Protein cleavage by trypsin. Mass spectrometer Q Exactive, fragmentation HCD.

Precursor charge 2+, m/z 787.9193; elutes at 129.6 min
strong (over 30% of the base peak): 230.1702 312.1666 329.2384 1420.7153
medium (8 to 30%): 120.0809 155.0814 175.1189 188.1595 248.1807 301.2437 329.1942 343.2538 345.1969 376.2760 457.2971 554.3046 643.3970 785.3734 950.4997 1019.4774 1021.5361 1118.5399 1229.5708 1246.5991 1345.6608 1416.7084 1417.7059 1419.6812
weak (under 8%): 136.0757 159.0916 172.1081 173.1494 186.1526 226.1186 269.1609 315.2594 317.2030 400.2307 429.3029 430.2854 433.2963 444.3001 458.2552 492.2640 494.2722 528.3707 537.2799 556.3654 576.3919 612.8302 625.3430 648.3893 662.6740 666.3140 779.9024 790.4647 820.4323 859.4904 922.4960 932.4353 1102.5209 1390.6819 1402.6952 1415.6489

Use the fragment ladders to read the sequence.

The precursor ion (m/z 787.9193, charge 2+) has a neutral mass of 1573.824 Da.

y series, C-terminal end first, starting from the mass of water plus a proton (19.018):
y1 175.1189: +156.1011 = R
y3 329.1942: +154.0753 = a gap, perhaps G + P
y4 400.2307: +71.0365 = A
y6 554.3046: +154.0739 = a gap, perhaps G + P
y7 625.3430: +71.0384 = A
y8 785.3734: +160.0304 = C(+57.02)
y9 932.4353: +147.0619 = F
y10 1019.4774: +87.0421 = S
y11 1118.5399: +99.0625 = V
y12 1246.5991: +128.0592 = Q
MH+ - last y ion: 328.23 = V with the terminal +229.16

b ions: N-terminus first, starting mass one proton (1.007):
b1 329.2384: +328.2311 = V with the terminal +229.16
b2 457.2971: +128.0587 = Q
b3 556.3654: +99.0683 = V
b4 643.3970: +87.0316 = S
b5 790.4647: +147.0677 = F
b6 950.4997: +160.0350 = C(+57.02)
b7 1021.5361: +71.0364 = A

Together the steps give [TMT6plex]-VQVSFC[Carbamidomethyl]A(154.0739 Da)A(154.0753 Da)R, with each open stretch written as its mass.

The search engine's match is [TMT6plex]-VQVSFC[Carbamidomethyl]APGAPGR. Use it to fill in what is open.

Gap 154.0739 -> PG (154.074)
Gap 154.0753 -> PG (154.074)
Its calculated mass is 1573.824 Da, and the precursor gives 1573.824.

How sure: 99%
Peak annotations:
m/z 230.1702: tag ion
m/z 329.2384: b1
m/z 312.1666: y3-NH3
m/z 457.2971: b2
m/z 301.2437: a1
m/z 1246.5991: y12
m/z 329.1942: y3
m/z 554.3046: y6
m/z 175.1189: y1
m/z 1019.4774: y10
m/z 1021.5361: b7
m/z 950.4997: b6
m/z 1118.5399: y11
m/z 643.3970: b4
m/z 120.0809: imm(F)
m/z 155.0814: int(PG)
m/z 785.3734: y8
m/z 1229.5708: y12-NH3
m/z 556.3654: b3
m/z 790.4647: b5
m/z 932.4353: y9
m/z 528.3707: a3
m/z 537.2799: y6-NH3
m/z 625.3430: y7
m/z 922.4960: a6
m/z 226.1186: int(APG)
m/z 400.2307: y4
m/z 429.3029: a2